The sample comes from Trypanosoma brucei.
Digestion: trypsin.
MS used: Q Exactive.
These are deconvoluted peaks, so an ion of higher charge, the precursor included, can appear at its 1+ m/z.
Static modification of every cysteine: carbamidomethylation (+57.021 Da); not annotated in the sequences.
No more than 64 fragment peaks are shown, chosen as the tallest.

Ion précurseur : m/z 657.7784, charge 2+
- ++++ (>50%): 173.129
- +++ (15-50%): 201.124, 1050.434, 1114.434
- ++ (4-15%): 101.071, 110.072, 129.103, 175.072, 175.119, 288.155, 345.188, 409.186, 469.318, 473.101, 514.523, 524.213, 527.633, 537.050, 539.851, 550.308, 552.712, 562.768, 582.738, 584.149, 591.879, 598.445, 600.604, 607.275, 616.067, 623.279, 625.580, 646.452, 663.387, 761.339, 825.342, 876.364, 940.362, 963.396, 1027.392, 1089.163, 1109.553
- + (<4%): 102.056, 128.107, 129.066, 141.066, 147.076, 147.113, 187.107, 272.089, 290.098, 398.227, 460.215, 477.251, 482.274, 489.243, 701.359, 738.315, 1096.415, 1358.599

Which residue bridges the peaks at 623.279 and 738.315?
Observed 115.036, residue mass 115.027, matched to aspartate (D).

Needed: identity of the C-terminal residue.
Arginine, i.e. R.

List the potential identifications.
* TVSSDSDVDSM(ox)R [firm]

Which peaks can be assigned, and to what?
147.076 -> SS-CO internal; 173.129 -> a2; 175.072 -> SS internal; 175.119 -> y1; 187.107 -> VS internal; 201.124 -> b2; 272.089 -> SSD-H2O internal; 288.155 -> b3; 290.098 -> SSD internal; 345.188 -> y3-CH4SO; 409.186 -> y3; 460.215 -> y4-CH4SO; 524.213 -> y4; 623.279 -> y5; 738.315 -> y6; 761.339 -> y7-CH4SO; 825.342 -> y7; 876.364 -> y8-CH4SO; 940.362 -> y8; 963.396 -> y9-CH4SO; 1027.392 -> y9; 1050.434 -> y10-CH4SO; 1096.415 -> y10-H2O; 1114.434 -> y10

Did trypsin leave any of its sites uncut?
Zero.

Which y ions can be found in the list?
y1, y3, y4, y5, y6, y7, y8, y9 and y10.